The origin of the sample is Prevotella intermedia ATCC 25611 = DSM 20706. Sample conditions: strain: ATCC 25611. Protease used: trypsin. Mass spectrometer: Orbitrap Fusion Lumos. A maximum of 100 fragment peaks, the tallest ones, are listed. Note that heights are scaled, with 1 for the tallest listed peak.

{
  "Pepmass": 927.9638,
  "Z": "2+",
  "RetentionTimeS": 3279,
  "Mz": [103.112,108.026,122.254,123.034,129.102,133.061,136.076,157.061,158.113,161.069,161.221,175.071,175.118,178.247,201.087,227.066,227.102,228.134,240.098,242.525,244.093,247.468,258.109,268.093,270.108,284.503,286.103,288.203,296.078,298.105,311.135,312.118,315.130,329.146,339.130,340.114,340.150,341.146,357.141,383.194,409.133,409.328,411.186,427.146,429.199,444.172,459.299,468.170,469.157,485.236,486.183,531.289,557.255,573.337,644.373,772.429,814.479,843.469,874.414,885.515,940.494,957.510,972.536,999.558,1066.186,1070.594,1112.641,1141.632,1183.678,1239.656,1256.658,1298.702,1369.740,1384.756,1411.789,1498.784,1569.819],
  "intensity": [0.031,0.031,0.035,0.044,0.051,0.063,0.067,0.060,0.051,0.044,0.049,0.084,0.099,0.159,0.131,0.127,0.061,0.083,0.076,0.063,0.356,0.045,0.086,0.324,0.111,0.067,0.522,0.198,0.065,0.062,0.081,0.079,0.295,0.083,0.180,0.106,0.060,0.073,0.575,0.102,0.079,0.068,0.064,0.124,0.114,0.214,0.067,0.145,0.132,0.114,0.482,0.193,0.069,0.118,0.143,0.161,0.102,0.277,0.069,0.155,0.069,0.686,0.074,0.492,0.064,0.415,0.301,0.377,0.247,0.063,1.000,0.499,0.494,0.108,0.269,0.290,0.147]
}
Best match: (ac)-DQAEIDALNAQINELR, probability 60%
Observed mass: 1853.913 Da
Annotated peaks:
175.118 → y1
201.087 → AE internal
228.134 → LN internal
244.093 → NE internal
258.109 → a2
268.093 → b2-H2O
286.103 → b2
288.203 → y2
329.146 → a3
339.130 → b3-H2O
340.114 → b3-NH3
357.141 → b3
429.199 → AEID internal
468.170 → b4-H2O
469.157 → b4-NH3
485.236 → QINE internal
486.183 → b4
531.289 → y4
644.373 → y5
772.429 → y6
843.469 → y7
957.510 → y8
1070.594 → y9
1141.632 → y10
1256.658 → y11
1369.740 → y12
1498.784 → y13
1569.819 → y14